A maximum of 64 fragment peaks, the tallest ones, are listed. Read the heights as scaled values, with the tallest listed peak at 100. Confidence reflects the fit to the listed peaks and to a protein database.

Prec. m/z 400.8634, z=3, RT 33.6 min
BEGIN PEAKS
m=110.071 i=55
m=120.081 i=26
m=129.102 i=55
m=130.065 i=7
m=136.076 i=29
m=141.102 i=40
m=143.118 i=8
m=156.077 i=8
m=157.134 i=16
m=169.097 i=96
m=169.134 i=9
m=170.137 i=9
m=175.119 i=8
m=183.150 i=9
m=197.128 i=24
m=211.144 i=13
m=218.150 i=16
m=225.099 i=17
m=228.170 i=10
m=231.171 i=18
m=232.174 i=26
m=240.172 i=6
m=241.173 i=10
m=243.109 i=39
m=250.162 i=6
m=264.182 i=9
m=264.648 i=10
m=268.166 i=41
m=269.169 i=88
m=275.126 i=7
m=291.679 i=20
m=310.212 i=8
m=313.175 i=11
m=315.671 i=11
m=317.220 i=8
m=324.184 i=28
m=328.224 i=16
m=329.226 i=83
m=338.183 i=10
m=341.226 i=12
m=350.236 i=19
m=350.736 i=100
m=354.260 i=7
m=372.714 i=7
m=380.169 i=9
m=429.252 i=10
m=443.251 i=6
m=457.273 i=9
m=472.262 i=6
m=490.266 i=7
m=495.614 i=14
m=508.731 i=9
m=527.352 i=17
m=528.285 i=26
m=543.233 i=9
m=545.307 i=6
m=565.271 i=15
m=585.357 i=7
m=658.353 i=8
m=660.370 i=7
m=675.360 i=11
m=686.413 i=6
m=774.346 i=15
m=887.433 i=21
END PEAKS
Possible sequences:
1) ALRWMYHHS, confident
Modified residues: none
Elemental formula: C55H77N17O12S
Theoretical neutral mass: 1199.5658 Da
Intensity explained: 17%
Neutral mass: 1199.568 Da
Residues the ladder does not order: W4-M5, H8-S9
Peak identities:
110.07 immonium H
136.08 immonium Y
157.13 a2
225.10 y2-18
243.11 y2
341.23 b3
380.17 y3
508.73 y7^2
543.23 y4
565.27 y8^2
658.35 b5

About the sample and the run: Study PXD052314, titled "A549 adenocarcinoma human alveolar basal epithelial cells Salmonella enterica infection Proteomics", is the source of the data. Species listed for the study: Escherichia coli and Homo sapiens. Protease digestion: not performed. Recorded with HCD fragmentation (instrument: Orbitrap Exploris 480).